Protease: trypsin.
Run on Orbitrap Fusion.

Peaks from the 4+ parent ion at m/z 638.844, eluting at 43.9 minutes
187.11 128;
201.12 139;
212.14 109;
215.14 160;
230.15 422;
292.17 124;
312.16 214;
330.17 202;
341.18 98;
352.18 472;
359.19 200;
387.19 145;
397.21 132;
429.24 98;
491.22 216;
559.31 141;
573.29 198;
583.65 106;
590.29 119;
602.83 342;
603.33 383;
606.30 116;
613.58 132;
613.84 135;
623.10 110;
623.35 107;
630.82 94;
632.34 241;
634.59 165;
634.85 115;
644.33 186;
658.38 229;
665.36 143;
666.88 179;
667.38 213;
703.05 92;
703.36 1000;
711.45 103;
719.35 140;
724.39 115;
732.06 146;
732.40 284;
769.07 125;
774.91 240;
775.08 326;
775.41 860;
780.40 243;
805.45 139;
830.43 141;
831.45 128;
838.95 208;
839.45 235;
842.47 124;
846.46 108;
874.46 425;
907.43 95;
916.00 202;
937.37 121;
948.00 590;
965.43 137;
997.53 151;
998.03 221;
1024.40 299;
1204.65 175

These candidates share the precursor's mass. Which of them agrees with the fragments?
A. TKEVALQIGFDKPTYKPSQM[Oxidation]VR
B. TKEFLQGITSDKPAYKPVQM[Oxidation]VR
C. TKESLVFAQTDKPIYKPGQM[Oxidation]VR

Answer: C
The matched b and y ions number 5 for A, 10 for B and 23 for C.

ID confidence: 99%
Peak assignments: 201.12 = internal SL; 212.14 = b2-H2O; 230.15 = b2; 292.17 = internal YK; 312.16 = internal ESL-H2O; 330.17 = internal ESL; 341.18 = b3-H2O; 352.18 = y6++; 359.19 = b3; 429.24 = internal ESLV; 559.31 = b5; 602.83 = y10++; 603.33 = y10++ isotope; 606.30 = y5; 613.58 = y21++++; 613.84 = y21++++ isotope; 632.34 = y16+++; 634.59 = parent-NH3++++; 634.85 = parent-NH3++++ isotope; 658.38 = b6; 665.36 = y17+++; 666.88 = y11++; 667.38 = y11++ isotope; 703.05 = y18+++; 703.36 = y6; 724.39 = y12++; 732.06 = y19+++; 732.40 = y19+++ isotope; 774.91 = y13++; 775.08 = y20+++; 775.41 = y20+++ isotope; 805.45 = b7; 830.43 = y14-NH3++; 831.45 = y7; 838.95 = y14++; 839.45 = y14++ isotope; 842.47 = y15-CH4SO++; 874.46 = y15++; 916.00 = y16-CH4SO++; 948.00 = y16++; 997.53 = y17++; 998.03 = y17++ isotope; 1204.65 = y10